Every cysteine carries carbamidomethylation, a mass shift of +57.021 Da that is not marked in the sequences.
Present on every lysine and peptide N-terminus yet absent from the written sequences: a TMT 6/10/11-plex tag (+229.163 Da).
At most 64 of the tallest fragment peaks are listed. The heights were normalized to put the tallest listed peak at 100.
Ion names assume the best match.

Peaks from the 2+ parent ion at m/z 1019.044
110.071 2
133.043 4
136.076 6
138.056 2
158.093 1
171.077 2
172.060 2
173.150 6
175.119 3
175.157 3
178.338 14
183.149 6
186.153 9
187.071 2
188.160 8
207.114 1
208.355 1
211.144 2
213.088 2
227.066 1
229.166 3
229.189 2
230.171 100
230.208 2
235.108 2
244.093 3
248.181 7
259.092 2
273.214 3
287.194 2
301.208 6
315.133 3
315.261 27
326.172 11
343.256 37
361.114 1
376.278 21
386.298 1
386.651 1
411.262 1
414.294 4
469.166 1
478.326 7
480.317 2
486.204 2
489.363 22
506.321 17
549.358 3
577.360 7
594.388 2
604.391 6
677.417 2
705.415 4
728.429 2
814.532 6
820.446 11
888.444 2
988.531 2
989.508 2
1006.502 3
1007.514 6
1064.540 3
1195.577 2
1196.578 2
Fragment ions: 376.278 [y1 +K], 489.363 [y2 +I], 604.391 [y3 +D], 814.532 [y5 +PI], 343.256 [b1 +L], 506.321 [b2 +Y], 577.360 [b3 +A], 705.415 [b4 +Q], 820.446 [b5 +D], 1006.502 [b7 +AD], 315.261 [a1], 478.326 [a2], 549.358 [a3], 183.149 [internal PI-CO], 187.071 [internal DA], 207.114 [internal YA-CO], 211.144 [internal PI], 235.108 [internal YA], 244.093 [internal QD], 315.133 [internal AQD], 326.172 [internal PID], 486.204 [internal CPID], 133.043 [Imm-C(cam)], 136.076 [Imm-Y], 230.171 [cleaved tag]
Top hit: LYAQDADGCPIDIK, probability 0.99
Modifications: only the fixed ones
Molecular formula: C84[13C]8H147N19[15N]2O28S
Calculated mass: 2036.0654 Da
Explained intensity: 72%
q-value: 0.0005
From protein: Filamin-C (FLNC, Q14315)
Position in protein: 704-717

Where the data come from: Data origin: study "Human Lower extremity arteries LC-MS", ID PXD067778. The specimen is from Homo sapiens. Recorded for this sample: material: lower extremity artery. Proteins were cut into peptides with trypsin. The instrument in this experiment was TripleTOF 5600; ions were fragmented by HCD.